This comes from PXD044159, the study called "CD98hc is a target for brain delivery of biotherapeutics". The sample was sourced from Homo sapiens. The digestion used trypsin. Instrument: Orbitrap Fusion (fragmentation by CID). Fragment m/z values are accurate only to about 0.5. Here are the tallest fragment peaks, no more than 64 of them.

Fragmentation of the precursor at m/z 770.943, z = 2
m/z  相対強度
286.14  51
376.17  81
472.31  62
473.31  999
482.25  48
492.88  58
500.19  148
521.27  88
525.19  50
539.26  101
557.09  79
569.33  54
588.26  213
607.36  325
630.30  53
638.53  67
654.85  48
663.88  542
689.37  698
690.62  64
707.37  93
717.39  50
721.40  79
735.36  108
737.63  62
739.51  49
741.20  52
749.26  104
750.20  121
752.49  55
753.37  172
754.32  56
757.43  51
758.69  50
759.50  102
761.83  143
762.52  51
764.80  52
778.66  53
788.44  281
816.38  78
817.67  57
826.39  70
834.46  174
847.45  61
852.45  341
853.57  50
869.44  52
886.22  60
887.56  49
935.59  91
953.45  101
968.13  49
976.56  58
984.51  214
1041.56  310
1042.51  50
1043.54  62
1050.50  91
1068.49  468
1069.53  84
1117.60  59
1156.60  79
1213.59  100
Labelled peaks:
y2: 473.31
y4: 689.37
y11(2+): 663.88
b11: 1068.49
b9: 852.45
y10(2+): 607.36
y8: 1041.56
y5: 788.44
y7: 984.51
y3: 588.26
b9-H2O: 834.46
b8: 753.37
b5: 500.19
p-H2O(2+): 761.83
b8-H2O: 735.36
b6-H2O: 539.26
b10: 953.45
y10: 1213.59
b10-H2O: 935.59
b11-H2O: 1050.50
y8(2+): 521.27
b11 isotope: 1069.53
y1: 376.17
y9: 1156.60
b6: 557.09
a5: 472.31
y7(2+): 492.88
b8 isotope: 754.32
y6-H2O: 869.44
b9 isotope: 853.57
y8 isotope: 1042.51
y6: 887.56
b5-H2O: 482.25
Hits: {"TLLGDGPVVTDPK[+229.1629]": "99%"}
Modified residues: a TMT 6/10/11-plex tag on K13 | Intensity explained: 77% | Protein match: Rho GDP-dissociation inhibitor 2 (ARHGDIB, P52566) | Protein's organism: Homo sapiens | Order taken from the database: T1-L2